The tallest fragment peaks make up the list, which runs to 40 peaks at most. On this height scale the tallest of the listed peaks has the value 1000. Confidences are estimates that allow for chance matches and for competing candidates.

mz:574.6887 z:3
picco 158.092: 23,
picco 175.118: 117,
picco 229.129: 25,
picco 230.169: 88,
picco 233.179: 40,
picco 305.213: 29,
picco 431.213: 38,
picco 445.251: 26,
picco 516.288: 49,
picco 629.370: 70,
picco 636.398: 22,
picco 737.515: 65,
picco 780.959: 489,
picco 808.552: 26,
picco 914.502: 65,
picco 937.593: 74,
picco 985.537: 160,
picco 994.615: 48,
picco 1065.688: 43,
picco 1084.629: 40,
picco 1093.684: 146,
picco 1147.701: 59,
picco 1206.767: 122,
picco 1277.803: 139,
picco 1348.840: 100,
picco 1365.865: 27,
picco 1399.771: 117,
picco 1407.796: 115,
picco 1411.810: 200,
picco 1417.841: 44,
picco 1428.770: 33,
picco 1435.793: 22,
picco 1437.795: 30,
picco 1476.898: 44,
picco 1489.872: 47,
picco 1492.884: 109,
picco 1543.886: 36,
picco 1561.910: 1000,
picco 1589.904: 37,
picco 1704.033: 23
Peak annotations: 175.118 (y1 +R), 445.251 (y4 +AQA), 516.288 (y5 +A), 629.370 (y6 +L), 914.502 (y9 +EGV), 985.537 (y10 +A), 737.515 (b1 +[+304.2071]-K[+304.2071]), 808.552 (b2 +A), 937.593 (b3 +E), 994.615 (b4 +G), 1093.684 (b5 +V), 1206.767 (b6 +L), 1277.803 (b7 +A), 1348.840 (b8 +A), 1476.898 (b9 +Q), 158.092 (y1-NH3), 229.129 (y2-NH3), 1065.688 (a5), 305.213 (intact tag)
ID: [+304.2071]-K[+304.2071]AEGVLAAQAR
ID confidence: secure, 99%
Molecular formula: C63[13C]14H134N18[15N]4O21
Theoretical neutral mass: 1721.0445 Da
Error: -0.1 ppm
Explained intensity: 34%
Bonds covered: 10 of 10
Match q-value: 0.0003
Observed mass: 1721.044 Da
Order not shown by the fragments: none

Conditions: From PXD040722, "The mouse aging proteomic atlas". Sample origin: Mus musculus. Digestion of the proteins employed trypsin. Instrument used: Orbitrap Fusion Lumos.